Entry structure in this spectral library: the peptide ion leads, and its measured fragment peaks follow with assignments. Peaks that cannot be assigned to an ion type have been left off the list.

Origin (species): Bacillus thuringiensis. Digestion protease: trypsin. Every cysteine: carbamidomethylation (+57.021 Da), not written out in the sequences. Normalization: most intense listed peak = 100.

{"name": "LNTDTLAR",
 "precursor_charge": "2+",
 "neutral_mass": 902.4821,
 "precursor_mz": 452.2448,
 "ms2": {"676.354": [100, "y6"], "460.291": [63, "y4"], "575.324": [42, "y5"], "246.155": [24, "y2"], "359.240": [22, "y3"], "773.364": [18, "y7-NH3"], "229.126": [17, "y2-NH3"], "790.399": [15, "y7"], "175.121": [14, "y1"], "200.141": [13, "a2"], "228.138": [12, "b2"], "330.168": [11, "y6-NH3²⁺"], "311.172": [6, "b3-H2O"], "557.310": [6, "y5-H2O"], "386.702": [6, "y7-H2O²⁺"]}}
Chance of being right: 0.90

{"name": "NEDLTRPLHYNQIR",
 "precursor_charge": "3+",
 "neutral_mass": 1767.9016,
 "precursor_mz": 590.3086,
 "ms2": {"1525.828": [100, "y12"], "693.369": [92, "y5"], "1040.565": [67, "y8"], "1410.801": [60, "y11"], "530.304": [44, "y4"], "1297.716": [35, "y10"], "110.071": [35, "H immonium"], "830.430": [32, "y6"], "216.098": [27, "a2"], "1654.876": [25, "y13"], "244.093": [18, "b2"], "226.083": [15, "b2-H2O"], "939.494": [14, "b8"], "175.119": [14, "y1"], "911.497": [14, "a8"], "359.121": [12, "b3"], "1508.805": [11, "y12-NH3"], "943.512": [11, "y7"], "415.719": [10, "y6²⁺"], "102.055": [10, "E immonium"], "416.261": [10, "y3"], "136.076": [9, "Y immonium"], "513.279": [9, "y4-NH3"], "1636.851": [9, "y13-H2O"], "584.635": [8, "precursor-NH3³⁺"], "486.268": [8, "DLTR internal"], "1196.668": [8, "y9"], "1280.693": [8, "y10-NH3"], "922.467": [8, "b8-NH3"], "227.066": [8, "b2-NH3"], "676.343": [7, "y5-NH3"], "406.173": [7, "YNQ internal"], "1393.776": [6, "y11-NH3"], "371.241": [6, "LTR internal"], "243.109": [6, "NQ internal"], "288.204": [6, "y2"], "301.131": [5, "HY internal"], "278.113": [5, "YN internal"], "729.357": [5, "b6"], "342.094": [5, "b3-NH3"], "348.203": [5, "PLH internal"], "271.178": [4, "y2-NH3"], "273.135": [4, "HY-CO internal"], "1023.538": [4, "y8-NH3"], "753.372": [4, "PLHYNQ internal"], "813.399": [4, "y6-NH3"], "112.087": [4, "R-NH3 immonium"], "712.330": [4, "b6-NH3"], "399.237": [4, "y3-NH3"], "258.156": [3, "TR internal"], "543.233": [3, "HYNQ internal"], "158.092": [3, "y1-NH3"], "245.077": [3, "ED internal"]}}
Chance of being right: 0.99